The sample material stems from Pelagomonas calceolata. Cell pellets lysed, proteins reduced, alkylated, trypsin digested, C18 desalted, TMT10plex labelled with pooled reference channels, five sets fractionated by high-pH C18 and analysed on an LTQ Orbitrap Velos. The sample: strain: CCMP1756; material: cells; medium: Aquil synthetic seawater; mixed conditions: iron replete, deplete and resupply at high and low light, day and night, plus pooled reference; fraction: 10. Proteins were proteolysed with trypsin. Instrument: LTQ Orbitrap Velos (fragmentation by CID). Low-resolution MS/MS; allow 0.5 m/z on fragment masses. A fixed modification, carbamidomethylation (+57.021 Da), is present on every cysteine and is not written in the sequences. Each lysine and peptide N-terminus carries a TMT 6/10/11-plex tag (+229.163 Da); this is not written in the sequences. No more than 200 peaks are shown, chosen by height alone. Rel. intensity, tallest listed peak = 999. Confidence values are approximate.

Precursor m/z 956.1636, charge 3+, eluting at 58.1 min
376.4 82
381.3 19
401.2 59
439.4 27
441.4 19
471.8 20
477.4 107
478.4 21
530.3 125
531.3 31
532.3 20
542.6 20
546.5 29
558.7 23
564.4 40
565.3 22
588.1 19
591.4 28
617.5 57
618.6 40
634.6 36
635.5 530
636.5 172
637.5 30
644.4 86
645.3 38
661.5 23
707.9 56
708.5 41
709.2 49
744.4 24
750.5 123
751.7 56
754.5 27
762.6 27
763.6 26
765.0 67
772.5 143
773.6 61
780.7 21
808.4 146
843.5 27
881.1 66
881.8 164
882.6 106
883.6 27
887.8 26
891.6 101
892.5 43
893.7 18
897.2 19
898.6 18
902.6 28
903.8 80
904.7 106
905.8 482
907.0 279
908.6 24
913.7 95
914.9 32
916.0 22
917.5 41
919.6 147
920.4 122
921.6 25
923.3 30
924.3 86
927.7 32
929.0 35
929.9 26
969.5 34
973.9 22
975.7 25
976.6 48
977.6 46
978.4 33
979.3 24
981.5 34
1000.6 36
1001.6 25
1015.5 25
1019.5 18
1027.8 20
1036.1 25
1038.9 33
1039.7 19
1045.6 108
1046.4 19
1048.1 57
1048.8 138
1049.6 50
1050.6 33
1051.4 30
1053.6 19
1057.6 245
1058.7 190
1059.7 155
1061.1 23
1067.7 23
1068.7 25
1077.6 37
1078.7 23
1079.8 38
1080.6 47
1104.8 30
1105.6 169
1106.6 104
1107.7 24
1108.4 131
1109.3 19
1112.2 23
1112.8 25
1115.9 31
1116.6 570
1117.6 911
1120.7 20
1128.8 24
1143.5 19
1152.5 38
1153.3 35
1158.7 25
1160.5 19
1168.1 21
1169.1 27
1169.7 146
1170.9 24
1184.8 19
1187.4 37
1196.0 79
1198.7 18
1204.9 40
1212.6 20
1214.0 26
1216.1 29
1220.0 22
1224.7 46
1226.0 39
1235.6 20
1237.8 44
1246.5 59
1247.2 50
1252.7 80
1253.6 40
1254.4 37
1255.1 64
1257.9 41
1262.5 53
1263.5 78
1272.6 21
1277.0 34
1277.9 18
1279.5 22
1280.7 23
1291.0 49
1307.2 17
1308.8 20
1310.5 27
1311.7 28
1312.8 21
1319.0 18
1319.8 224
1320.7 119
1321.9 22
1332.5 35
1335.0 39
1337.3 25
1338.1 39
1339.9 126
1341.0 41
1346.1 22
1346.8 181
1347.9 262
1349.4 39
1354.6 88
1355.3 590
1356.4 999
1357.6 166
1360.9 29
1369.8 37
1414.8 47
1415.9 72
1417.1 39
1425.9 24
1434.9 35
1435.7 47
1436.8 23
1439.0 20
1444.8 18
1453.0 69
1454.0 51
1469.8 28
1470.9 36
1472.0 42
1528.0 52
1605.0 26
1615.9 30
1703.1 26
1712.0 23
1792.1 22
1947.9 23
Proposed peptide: GGGENQFGEFSLKGSYDASTK (99%)
Mods: only the fixed ones; Bond coverage: 18 of 20; Measured neutral mass: 2865.469 Da; Stretches of unproven order: G1-G3
Assigned peaks:
ion	m/z
y(1)	376.4
b(3)	401.2
y(2)	477.4
y(2) isotope	478.4
b(4)	530.3
b(4) isotope	531.3
y(3)	564.4
y(4)-H2O	617.5
y(4)	635.5
y(4) isotope	636.5
b(5)	644.4
b(5) isotope	645.3
y(5)	750.5
y(5) isotope	751.7
b(6)-H2O	754.5
b(6)	772.5
b(6) isotope	773.6
y(11)++	808.4
y(12)++	881.8
a(7)	891.6
b(13)++	905.8
y(6)	913.7
y(6) isotope	914.9
b(7)	919.6
b(8)	976.6
y(7)	1000.6
y(7) isotope	1001.6
y(8)	1057.6
y(8) isotope	1058.7
b(9)	1105.6
b(9) isotope	1106.6
y(16)++	1112.2
b(17)++	1116.6
b(10)	1252.7
b(10) isotope	1253.6
y(9)	1414.8
y(10)	1528.0